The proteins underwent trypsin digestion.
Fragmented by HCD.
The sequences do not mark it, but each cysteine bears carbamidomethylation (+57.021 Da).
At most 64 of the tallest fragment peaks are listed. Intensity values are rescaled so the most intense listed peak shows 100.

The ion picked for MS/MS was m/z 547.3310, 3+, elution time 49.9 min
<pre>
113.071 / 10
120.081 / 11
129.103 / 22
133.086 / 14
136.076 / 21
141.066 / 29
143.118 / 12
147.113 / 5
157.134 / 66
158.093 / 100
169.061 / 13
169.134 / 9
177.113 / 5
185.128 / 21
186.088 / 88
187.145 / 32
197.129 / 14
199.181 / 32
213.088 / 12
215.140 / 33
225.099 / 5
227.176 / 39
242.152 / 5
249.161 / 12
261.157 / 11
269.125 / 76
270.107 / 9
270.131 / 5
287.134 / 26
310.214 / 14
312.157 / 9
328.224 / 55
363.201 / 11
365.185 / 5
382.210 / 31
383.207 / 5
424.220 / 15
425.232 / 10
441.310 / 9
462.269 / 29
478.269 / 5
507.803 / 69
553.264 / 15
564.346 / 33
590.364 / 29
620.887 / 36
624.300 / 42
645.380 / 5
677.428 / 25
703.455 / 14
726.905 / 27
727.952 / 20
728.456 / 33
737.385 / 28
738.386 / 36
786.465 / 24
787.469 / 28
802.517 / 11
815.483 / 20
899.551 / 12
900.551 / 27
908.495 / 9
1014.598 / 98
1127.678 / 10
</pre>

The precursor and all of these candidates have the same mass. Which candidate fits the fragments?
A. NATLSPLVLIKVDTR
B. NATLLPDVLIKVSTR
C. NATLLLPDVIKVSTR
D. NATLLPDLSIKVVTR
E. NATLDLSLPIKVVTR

C. b and y ions matched in the spectrum: 5 for A, 11 for B, 14 for C, 8 for D and 5 for E.

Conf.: firm
Labelled peaks: 158.093 is a2 | 169.061 is b2-NH3 | 186.088 is b2 | 187.145 is internal TL-CO | 197.129 is internal TL-H2O | 199.181 is internal LL-CO | 213.088 is internal PD | 215.140 is internal TL | 227.176 is internal LL | 269.125 is b3-H2O | 270.107 is b3-NH3 | 287.134 is b3 | 310.214 is internal TLL-H2O | 312.157 is internal PDV | 328.224 is internal TLL | 363.201 is y3 | 382.210 is b4-H2O | 441.310 is internal TLLL | 462.269 is y4 | 507.803 is y9^2+ | 564.346 is y10^2+ | 590.364 is y5 | 620.887 is y11^2+ | 677.428 is y12^2+ | 703.455 is y6 | 727.952 is y13^2+ | 728.456 is y13^2+ iso1 | 802.517 is y7 | 1014.598 is y9 | 1127.678 is y10